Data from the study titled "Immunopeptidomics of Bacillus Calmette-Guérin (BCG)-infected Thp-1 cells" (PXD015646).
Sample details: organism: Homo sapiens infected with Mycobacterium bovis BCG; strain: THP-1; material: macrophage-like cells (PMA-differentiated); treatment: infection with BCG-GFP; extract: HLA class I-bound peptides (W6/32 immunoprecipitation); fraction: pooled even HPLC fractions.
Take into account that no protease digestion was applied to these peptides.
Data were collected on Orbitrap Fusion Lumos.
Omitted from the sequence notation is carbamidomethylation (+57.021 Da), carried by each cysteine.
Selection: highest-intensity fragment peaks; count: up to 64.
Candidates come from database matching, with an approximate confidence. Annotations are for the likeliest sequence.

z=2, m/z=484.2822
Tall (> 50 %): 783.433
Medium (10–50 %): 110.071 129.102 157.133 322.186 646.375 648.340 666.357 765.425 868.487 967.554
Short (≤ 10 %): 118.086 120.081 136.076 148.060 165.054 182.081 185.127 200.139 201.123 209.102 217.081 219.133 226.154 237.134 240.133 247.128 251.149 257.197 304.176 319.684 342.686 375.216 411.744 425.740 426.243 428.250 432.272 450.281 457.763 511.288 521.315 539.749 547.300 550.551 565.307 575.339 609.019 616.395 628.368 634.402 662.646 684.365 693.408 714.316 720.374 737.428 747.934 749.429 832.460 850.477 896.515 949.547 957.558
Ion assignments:
118.086 → y1
219.133 → y2
575.339 → y5
646.375 → y6
783.433 → y7
896.515 → y8
185.127 → b2
322.186 → b3
521.315 → b5
634.402 → b6
749.429 → b7
375.216 → b7 2+
850.477 → b8
425.740 → b8 2+
201.123 → y2-H2O
628.368 → y6-H2O
765.425 → y7-H2O
304.176 → b3-H2O
616.395 → b6-H2O
832.460 → b8-H2O
157.133 → a2
967.554 → precursor
200.139 → AK internal
209.102 → HA internal
217.081 → DT internal
251.149 → LH internal
428.250 → AKLD internal
450.281 → LHAK internal
110.071 → immonium H
Candidate: ALHAKLDTV, 99%
Modified residues: none
Precursor error: +0.0 ppm
Intensity explained: 63%
Order not shown by the fragments: none